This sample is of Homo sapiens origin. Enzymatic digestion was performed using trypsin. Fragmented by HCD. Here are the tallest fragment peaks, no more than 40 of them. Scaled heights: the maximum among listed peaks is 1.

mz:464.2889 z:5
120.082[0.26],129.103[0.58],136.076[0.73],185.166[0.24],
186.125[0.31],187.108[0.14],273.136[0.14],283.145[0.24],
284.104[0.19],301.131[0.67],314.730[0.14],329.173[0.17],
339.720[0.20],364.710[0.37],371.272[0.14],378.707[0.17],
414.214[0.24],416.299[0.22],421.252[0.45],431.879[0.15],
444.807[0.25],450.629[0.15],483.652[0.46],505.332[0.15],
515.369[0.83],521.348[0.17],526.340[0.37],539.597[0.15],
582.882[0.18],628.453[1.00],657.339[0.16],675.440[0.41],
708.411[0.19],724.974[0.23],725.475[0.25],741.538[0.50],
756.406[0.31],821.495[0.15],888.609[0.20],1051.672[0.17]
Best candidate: YHLKDVIVGKIYFLLVRIK - 0.99
Modifications: none
Precursor mass error: -0.2 ppm
Explained intensity: 78%
Cleavages seen: 13 of 18
Measured neutral mass: 2316.408 Da
Order taken from the database: Y1-H2, K4-D5, G9-K10, R17-K19
Assignments: immonium F 120.082, y1-H2O 129.103, immonium Y 136.076, int. GK 186.125, a2 273.136, b2 301.131, y5²⁺ 314.730, b5²⁺ 329.173, y6²⁺ 371.272, b6²⁺ 378.707, b3 414.214, y3 416.299, y7²⁺ 444.807, y11³⁺ 450.629, y12³⁺ 483.652, y4 515.369, y13³⁺ 521.348, y8²⁺ 526.340, y9²⁺ 582.882, y5 628.453, b5 657.339, y11²⁺ 675.440, y12²⁺ 724.974, y12²⁺ iso1 725.475, y6 741.538, b6 756.406, y7 888.609, y8 1051.672